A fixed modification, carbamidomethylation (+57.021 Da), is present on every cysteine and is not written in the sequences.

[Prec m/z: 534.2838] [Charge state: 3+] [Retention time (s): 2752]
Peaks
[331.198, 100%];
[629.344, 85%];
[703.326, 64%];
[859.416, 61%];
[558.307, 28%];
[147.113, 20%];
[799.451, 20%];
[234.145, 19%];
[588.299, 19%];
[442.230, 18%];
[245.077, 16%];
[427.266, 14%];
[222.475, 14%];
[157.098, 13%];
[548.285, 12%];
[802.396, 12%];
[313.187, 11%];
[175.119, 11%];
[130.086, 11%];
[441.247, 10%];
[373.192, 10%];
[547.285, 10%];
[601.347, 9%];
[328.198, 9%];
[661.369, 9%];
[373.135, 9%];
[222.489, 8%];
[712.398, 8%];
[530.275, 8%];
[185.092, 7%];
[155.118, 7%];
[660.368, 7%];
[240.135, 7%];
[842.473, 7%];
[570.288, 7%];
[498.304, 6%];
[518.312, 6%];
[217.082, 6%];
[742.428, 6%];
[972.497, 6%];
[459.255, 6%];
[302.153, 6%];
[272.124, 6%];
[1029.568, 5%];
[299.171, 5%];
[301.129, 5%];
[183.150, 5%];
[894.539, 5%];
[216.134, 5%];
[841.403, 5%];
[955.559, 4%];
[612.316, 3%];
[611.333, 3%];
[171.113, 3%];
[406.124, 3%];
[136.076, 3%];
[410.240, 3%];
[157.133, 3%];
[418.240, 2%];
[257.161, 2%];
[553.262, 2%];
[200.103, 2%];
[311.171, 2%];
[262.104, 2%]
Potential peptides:
* KQAVMAIGVDEQPSK | almost certain, 99%
PTMs: none | Formula: C68H117N19O23S | Precursor error: +0.3 ppm | Matched intensity: 81% | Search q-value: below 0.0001 | From protein: D-3-phosphoglycerate dehydrogenase (KK1_008047, A0A151U7Q0)
Annotation: 147.11 [y1]; 234.15 [y2]; 331.20 [y3]; 459.26 [y4]; 588.30 [y5]; 703.33 [y6]; 802.40 [y7]; 859.42 [y8]; 972.50 [y9]; 257.16 [b2]; 328.20 [b3]; 427.27 [b4]; 558.31 [b5]; 629.34 [b6]; 742.43 [b7]; 799.45 [b8]; 130.09 [y1-NH3]; 216.13 [y2-H2O]; 313.19 [y3-H2O]; 157.10 [y3-H2O++]; 441.25 [y4-H2O]; 442.23 [y4-NH3]; 570.29 [y5-H2O]; 841.40 [y8-H2O]; 240.14 [b2-NH3]; 311.17 [b3-NH3]; 410.24 [b4-NH3]; 611.33 [b6-H2O]; 612.32 [b6-NH3]; 601.35 [a6]; 171.11 [int AV]; 185.09 [int PS]; 200.10 [int QA]; 217.08 [int DE-CO]; 245.08 [int DE]; 272.12 [int GVD]; 299.17 [int QAV]; 302.15 [int AVM]; 373.14 [int DEQ]; 373.19 [int AVMA]

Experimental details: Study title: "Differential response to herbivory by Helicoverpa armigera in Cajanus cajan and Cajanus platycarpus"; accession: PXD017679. The origin of the sample is Cajanus cajan. Digestion protease: trypsin. Instrument of acquisition: Q Exactive HF.